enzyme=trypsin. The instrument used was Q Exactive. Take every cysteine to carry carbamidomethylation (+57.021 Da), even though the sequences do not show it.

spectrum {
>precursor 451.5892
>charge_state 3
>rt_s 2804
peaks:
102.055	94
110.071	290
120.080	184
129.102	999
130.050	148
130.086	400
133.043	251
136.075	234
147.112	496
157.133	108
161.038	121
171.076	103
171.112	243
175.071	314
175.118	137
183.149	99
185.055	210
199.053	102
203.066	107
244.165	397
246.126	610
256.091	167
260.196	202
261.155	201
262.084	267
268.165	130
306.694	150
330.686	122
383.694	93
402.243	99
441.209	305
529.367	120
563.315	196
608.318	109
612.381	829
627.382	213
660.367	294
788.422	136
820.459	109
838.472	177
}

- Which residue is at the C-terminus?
  Lysine, K.

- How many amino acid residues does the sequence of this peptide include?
  13 residues long.

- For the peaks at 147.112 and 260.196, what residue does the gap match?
  A residue mass of 113.084, that of leucine or isoleucine (L/I), matches the observed gap of 113.084.

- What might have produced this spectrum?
  DSALKGDHGLVLK, confident

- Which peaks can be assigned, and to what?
  110.071 is imm(H), 129.102 is y1-H2O, 130.086 is y1-NH3, 147.112 is y1, 175.071 is a2, 185.055 is b2-H2O, 203.066 is b2, 256.091 is b3-H2O, 260.196 is y2, 441.209 is b9 2+, 529.367 is y5, 820.459 is y8-H2O, 838.472 is y8

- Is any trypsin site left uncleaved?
  Count: 1. Location: after K5.

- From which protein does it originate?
  CANX (MEDL_52461, A0A8S3U3S3), residues 122 to 134.

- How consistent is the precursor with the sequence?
  Error -0.1 ppm vs. calculated m/z 451.5893.